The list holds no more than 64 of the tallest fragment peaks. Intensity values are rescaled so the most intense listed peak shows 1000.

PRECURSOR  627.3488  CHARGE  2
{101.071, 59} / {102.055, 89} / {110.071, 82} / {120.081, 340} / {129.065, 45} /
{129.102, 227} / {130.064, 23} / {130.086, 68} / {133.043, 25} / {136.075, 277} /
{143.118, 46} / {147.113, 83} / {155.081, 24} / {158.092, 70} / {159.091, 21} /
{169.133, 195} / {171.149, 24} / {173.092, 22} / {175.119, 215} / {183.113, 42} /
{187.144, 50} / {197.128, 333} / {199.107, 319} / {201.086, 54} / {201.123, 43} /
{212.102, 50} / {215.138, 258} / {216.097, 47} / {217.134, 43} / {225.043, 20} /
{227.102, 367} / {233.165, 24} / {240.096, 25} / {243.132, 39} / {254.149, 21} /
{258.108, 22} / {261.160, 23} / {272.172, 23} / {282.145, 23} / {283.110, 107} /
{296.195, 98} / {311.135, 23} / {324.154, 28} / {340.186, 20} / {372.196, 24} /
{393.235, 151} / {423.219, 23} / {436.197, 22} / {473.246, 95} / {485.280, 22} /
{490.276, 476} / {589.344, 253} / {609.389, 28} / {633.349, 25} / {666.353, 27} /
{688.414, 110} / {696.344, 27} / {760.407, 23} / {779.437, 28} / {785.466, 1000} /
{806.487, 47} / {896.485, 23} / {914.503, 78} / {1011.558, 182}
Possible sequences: {"ELPEPVVPFAR": "99%"}
Mods: none | Monoisotopic mass: 1252.6816 Da | Explained intensity: 71% | Bonds covered: 7 of 10 | Taxon: Homo sapiens | Measured neutral mass: 1252.683 Da | Stretches of unproven order: E1-L2, P8-A10
Identified fragments:
y1 +R 175.119
y4 +PFA 490.276
y5 +V 589.344
y6 +V 688.414
y7 +P 785.466
y7²⁺ 393.235
y8 +E 914.503
y9 +P 1011.558
b2 +EL 243.132
b3 +P 340.186
y1-NH3 158.092
y4-NH3 473.246
y8-H2O 896.485
a1 102.055
a2 215.138
int(PV-CO) 169.133
int(PV) 197.128
int(PE-CO) 199.107
int(PE) 227.102
int(PVV) 296.195
int(PEP) 324.154
int(PEPV) 423.219
immonium F 120.081

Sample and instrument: Material from Homo sapiens was analysed. Sample conditions: strain: primary human umbilical vein endothelial cells (HUVEC); material: cells; extract: nuclear protein fraction; treatment: untreated control; method: Q Exactive, data-dependent label-free. Proteins were cut into peptides with trypsin. The fragmentation method was HCD.